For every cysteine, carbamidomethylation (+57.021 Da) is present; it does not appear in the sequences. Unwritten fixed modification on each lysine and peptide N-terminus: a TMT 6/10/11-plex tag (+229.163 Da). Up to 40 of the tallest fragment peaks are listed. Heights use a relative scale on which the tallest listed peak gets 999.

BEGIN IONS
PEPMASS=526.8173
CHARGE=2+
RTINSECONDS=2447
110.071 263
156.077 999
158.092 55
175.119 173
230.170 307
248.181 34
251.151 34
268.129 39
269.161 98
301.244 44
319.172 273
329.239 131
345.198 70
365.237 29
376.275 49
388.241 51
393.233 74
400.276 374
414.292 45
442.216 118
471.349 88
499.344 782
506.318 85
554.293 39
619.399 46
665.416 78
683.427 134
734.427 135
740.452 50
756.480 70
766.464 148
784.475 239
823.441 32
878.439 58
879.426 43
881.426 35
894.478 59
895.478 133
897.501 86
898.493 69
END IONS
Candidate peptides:
#1 VAVPSTIH | very strong, 99%
Elemental formula: C45[13C]4H82N11[15N]O13
Monoisotopic mass: 1051.6229 Da
Precursor error: -2.7 ppm
Bond coverage: 6 of 7
Neutral mass: 1051.620 Da
Specificity: one end was not made by the enzyme
Residues whose order the peaks leave open: P4-S5
Fragment ions: immonium H (110.071) | y1 (156.077) | cleaved tag (230.170) | y2-H2O (251.151) | y2 (269.161) | a1 (301.244) | b1 (329.239) | b2 (400.276) | a3 (471.349) | b3 (499.344) | y5 (554.293) | b5-H2O (665.416) | b5 (683.427) | a6 (756.480) | b6-H2O (766.464) | b6 (784.475)

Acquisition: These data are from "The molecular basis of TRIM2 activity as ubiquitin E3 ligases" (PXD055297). Species listed for the study: Homo sapiens and Mus musculus. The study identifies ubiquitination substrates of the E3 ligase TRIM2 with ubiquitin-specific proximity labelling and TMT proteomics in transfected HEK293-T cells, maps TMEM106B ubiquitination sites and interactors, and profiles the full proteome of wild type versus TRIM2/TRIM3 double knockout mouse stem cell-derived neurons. Conditions of this sample: method: TMT isobaric labelling, high pH reversed-phase fractionation, nanoLC-MS/MS DDA; fraction: fraction 11. The digestion used trypsin. Fragmentation technique: HCD.